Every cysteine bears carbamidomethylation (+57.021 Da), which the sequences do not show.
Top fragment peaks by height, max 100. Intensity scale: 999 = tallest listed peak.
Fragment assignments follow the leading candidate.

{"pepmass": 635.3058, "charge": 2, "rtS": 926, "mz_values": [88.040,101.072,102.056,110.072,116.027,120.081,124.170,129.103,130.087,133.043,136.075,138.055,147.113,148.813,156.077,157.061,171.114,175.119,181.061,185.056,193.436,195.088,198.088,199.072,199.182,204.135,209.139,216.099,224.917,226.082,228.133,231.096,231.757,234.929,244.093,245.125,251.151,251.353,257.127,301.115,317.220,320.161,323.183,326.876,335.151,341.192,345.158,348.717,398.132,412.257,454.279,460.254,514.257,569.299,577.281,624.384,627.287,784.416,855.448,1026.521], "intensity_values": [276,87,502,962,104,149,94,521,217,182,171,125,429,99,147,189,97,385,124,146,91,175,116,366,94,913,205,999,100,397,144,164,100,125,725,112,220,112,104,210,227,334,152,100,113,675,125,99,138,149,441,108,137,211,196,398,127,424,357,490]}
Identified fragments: 102.056 = immonium E; 110.072 = immonium H; 129.103 = y1-H2O; 130.087 = y1-NH3; 133.043 = immonium C(cam); 147.113 = y1; 171.114 = internal GI; 195.088 = internal HG; 204.135 = y2; 216.099 = a2; 226.082 = b2-H2O; 244.093 = b2; 251.151 = internal LH; 301.115 = b3; 323.183 = y3-H2O; 341.192 = y3; 398.132 = b4-NH3; 454.279 = y4; 624.384 = y6; 784.416 = y7; 855.448 = y8; 1026.521 = y10
Putative peptide: NEGNACGILHGK [99%]
Mods: only the fixed ones | Chemical formula: C51H84N18O18S | Explained intensity: 62% | Measured neutral mass: 1268.597 Da

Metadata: The peptides result from digestion with trypsin. Fragmentation method: HCD.